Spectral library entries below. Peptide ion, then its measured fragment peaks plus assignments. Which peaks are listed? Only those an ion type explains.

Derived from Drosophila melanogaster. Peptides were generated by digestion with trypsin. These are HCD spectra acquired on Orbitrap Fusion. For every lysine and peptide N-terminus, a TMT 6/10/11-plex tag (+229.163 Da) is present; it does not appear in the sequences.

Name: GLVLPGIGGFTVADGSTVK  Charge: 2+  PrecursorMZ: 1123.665
1635.895;163 (y15 isotope)
1634.893;130 (y15)
1367.735;67 (y12)
1106.624;64 (y9)
1006.580;46 (y8 isotope)
1005.574;42 (y8)
906.509;156 (y7)
879.586;65 (b7)
851.591;39 (a7)
835.471;102 (y6)
766.502;104 (b6)
720.445;384 (y5)
663.424;57 (y4)
612.428;624 (b4)
584.433;118 (a4)
576.391;83 (y3)
499.344;999 (b3)
475.343;78 (y2)
471.349;225 (a3)
400.275;597 (b2)
376.275;370 (y1)
372.280;230 (a2)
287.191;152 (b1)
230.170;497 (intact tag)
120.081;47 (imm. F)
Confidence: high

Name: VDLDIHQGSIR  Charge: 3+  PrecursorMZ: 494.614
925.487;17 (y8)
810.460;22 (y7)
785.462;182 (b5)
757.467;44 (a5)
697.375;148 (y6)
672.377;999 (b4)
560.316;483 (y5)
557.351;90 (b3)
543.289;115 (y5-NH3)
542.305;67 (y5-H2O)
461.764;20 (b6++)
444.266;212 (b2)
432.257;277 (y4)
415.230;18 (y4-NH3)
405.733;33 (y7++)
397.219;18 (y7-NH3++)
375.235;18 (y3)
349.191;213 (y6++)
329.239;49 (b1)
301.244;33 (a1)
271.177;24 (y2-NH3)
266.125;41 (internal-HQ)
251.150;65 (internal-IH)
230.170;76 (intact tag)
223.156;22 (internal-IH-CO)
201.124;18 (internal-SI)
175.119;113 (y1)
158.093;28 (y1-NH3)
Confidence: high

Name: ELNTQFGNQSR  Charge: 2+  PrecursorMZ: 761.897
1164.575;296 (y10)
1133.579;81 (b8)
1051.492;215 (y9)
1019.539;92 (b7)
962.515;104 (b6)
937.449;130 (y8)
836.400;104 (y7)
815.446;329 (b5)
787.451;76 (a5)
753.381;136 (precursor-NH3++)
752.888;102 (precursor-H2O++)
708.342;116 (y6)
687.387;154 (b4)
659.392;79 (a4)
586.340;275 (b3)
561.274;88 (y5)
472.296;189 (b2)
444.302;75 (a2)
359.213;513 (b1)
331.218;265 (a1)
230.170;999 (intact tag)
175.119;263 (y1)
158.092;75 (y1-NH3)
120.081;87 (imm. F)
Confidence: high

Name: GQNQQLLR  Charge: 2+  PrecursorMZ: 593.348
898.496;498 (b6)
870.501;165 (a6)
785.412;999 (b5)
771.448;151 (y6)
757.417;231 (a5)
657.353;555 (b4)
629.358;153 (a4)
584.836;223 (precursor-NH3++)
529.294;392 (b3)
415.251;331 (b2)
288.203;111 (y2)
287.192;207 (b1)
271.177;206 (y2-NH3)
230.170;987 (intact tag)
175.119;945 (y1)
158.093;145 (y1-NH3)
Confidence: high

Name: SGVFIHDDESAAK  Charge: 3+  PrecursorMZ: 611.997
1102.543;37 (y8 isotope)
1101.540;34 (y8)
964.481;198 (y7)
849.454;163 (y6)
734.421;41 (y5)
733.446;499 (b5)
716.415;55 (y5-H2O)
705.451;153 (a5)
649.816;29 (b10-H2O++)
620.361;999 (b4)
615.807;54 (b9++ isotope)
615.305;41 (b9++)
605.383;304 (y4)
592.367;176 (a4)
551.285;167 (b8++ isotope)
550.784;141 (b8++)
518.351;201 (y3)
497.164;38 (internal-HDDE)
493.771;91 (b7++ isotope)
493.270;89 (b7++)
473.293;550 (b3)
447.314;279 (y2)
445.298;157 (a3)
435.756;55 (b6++)
376.276;249 (y1)
374.224;104 (b2)
368.121;118 (internal-HDD)
317.203;38 (b1)
253.093;172 (internal-HD)
230.171;278 (intact tag)
120.081;99 (imm. F)
Confidence: high